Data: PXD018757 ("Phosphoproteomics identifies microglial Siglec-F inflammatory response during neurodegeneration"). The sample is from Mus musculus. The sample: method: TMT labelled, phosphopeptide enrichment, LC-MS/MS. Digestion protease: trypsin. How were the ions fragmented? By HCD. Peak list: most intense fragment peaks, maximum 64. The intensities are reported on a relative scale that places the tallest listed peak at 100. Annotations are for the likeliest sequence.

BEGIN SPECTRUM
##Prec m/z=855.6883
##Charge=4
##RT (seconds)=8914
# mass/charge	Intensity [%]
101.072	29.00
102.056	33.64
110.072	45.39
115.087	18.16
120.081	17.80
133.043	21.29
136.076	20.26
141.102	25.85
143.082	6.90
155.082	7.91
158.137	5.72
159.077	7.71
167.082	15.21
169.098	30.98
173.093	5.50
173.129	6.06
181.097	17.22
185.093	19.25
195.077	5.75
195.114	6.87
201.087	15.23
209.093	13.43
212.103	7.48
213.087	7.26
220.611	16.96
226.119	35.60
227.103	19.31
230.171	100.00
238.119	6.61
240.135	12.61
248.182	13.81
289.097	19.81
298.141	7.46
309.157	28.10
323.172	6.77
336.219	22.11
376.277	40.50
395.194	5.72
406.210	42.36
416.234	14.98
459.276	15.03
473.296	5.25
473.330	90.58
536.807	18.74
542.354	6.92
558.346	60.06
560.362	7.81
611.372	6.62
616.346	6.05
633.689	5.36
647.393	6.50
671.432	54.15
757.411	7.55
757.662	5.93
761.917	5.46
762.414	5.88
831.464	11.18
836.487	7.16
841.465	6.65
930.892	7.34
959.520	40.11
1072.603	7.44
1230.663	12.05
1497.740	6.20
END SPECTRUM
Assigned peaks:
  376.277 y1 +K[+229.1629]
  473.330 y2 +P
  560.362 y3 +S
  459.276 b3 +[+229.1629]-ASA
  558.346 b4 +V
  671.432 b5 +L
  831.464 b6 +C[+57.0215]
  959.520 b7 +Q
  1072.603 b8 +I
  542.354 y3-H2O
  298.141 internal PEA
  323.172 internal QPP
  395.194 internal PPEA
  101.072 imm(Q)
  102.056 imm(E)
  133.043 imm(C(cam))
  230.171 whole tag
Proposed sequence: [+229.1629]-ASAVLC[+57.0215]QIVASIQPPQT[+79.9663]PPEAPQS[+79.9663]SPK[+229.1629] [less likely] / [+229.1629]-ASAVLC[+57.0215]QIVAS[+79.9663]IQPPQTPPEAPQS[+79.9663]SPK[+229.1629] [less likely] / [+229.1629]-ASAVLC[+57.0215]QIVAS[+79.9663]IQPPQT[+79.9663]PPEAPQSSPK[+229.1629] [less likely] / [+229.1629]-ASAVLC[+57.0215]QIVASIQPPQT[+79.9663]PPEAPQSS[+79.9663]PK[+229.1629] [less likely]
These differ only in where the modification sits.